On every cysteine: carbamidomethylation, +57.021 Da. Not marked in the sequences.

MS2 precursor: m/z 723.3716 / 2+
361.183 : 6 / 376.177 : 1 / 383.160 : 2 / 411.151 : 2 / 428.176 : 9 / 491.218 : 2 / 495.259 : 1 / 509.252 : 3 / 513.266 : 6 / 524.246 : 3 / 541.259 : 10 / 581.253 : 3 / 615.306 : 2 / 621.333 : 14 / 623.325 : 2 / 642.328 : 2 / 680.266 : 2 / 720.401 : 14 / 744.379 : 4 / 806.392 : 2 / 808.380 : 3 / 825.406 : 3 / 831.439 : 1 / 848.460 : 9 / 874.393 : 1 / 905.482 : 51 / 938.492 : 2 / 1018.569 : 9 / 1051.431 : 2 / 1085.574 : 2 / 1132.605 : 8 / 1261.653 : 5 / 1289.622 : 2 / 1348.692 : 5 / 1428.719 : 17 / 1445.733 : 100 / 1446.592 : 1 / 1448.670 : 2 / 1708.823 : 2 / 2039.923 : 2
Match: PSENLGQVLFGER 99%
Modifications: none
Elemental formula: C63H100N18O21
Mass error: -1.7 ppm
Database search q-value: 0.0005
Source protein: Transmembrane 9 superfamily member 2 (Tm9sf2, P58021)
Organism: Mus musculus
Marked peaks: 1445.73 p | 905.48 y8 | 720.40 y6 | 621.33 y5 | 541.26 b5 | 1018.57 y9 | 848.46 y7 | 428.18 b4 | 1132.61 y10 | 513.27 a5 | 361.18 y3 | 1348.69 y12 | 1261.65 y11 | 808.38 b8-17 | 825.41 b8 | 581.25 b6-17 | 411.15 b4-17 | 938.49 b9 | 491.22 y4-17 | 831.44 y7-17

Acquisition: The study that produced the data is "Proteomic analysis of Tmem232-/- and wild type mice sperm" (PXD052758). The sample is from Mus musculus. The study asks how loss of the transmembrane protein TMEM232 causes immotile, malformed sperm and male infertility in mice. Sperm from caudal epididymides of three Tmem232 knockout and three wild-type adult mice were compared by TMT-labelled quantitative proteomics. Proteolytic enzyme: trypsin. Mass spectrometer used: timsTOF Pro. These are deconvoluted peaks, so an ion of higher charge, the precursor included, can appear at its 1+ m/z.